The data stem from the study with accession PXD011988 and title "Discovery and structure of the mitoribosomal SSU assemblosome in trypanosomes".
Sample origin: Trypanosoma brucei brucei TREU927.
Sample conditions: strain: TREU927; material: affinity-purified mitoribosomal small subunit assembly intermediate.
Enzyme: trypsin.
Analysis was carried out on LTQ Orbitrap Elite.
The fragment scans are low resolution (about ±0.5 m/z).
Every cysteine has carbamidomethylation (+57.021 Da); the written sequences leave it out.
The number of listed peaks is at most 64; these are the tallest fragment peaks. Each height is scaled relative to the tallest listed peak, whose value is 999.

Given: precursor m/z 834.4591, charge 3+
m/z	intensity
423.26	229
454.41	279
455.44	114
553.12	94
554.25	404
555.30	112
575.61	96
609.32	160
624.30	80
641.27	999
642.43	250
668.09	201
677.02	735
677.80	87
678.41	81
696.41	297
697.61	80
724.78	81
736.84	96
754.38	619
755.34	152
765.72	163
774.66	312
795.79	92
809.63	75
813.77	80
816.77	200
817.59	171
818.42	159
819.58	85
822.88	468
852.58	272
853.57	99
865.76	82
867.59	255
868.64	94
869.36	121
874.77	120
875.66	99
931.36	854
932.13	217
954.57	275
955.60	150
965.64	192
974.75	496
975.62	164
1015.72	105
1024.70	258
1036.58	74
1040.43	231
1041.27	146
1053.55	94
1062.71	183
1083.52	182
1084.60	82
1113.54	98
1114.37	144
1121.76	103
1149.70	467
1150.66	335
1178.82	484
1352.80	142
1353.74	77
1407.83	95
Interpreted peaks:
423.26: y3 +FEK
554.25: y4 +M
641.27: y5 +S
754.38: y6 +L
867.59: y7 +L
954.57: y8 +S
1083.52: y9 +E
1352.80: y12 +PTA
677.02: y12++
1024.70: y19++
454.41: b4
852.58: b8
1062.71: b10 +PL
1149.70: b11 +S
575.61: b11++
774.66: b15++
874.77: b17++ +SL
931.36: b18++ +L
974.75: b19++ +S
1040.43: b20++ +M
1113.54: b21++ +F
624.30: y5-NH3
1015.72: y19-H2O++
865.76: b17-H2O++
965.64: b19-H2O++
1121.76: y21-H2O++ or a11
455.44: b4 isotope
555.30: y4 isotope
642.43: y5 isotope
755.34: y6 isotope
853.57: b8 isotope
868.64: y7 isotope
955.60: y8 isotope
1084.60: y9 isotope
1150.66: b11 isotope
1353.74: y12 isotope
Call: KLLVPDVSPLSPTAESLLSMFEK
Probability: 99%
Modifications: none | Formula: C114H189N25O35S | Calculated mass: 2500.3499 Da | Intensity explained: 69% | Cleavages seen: 12 of 22 | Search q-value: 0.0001 | Organism: Trypanosoma brucei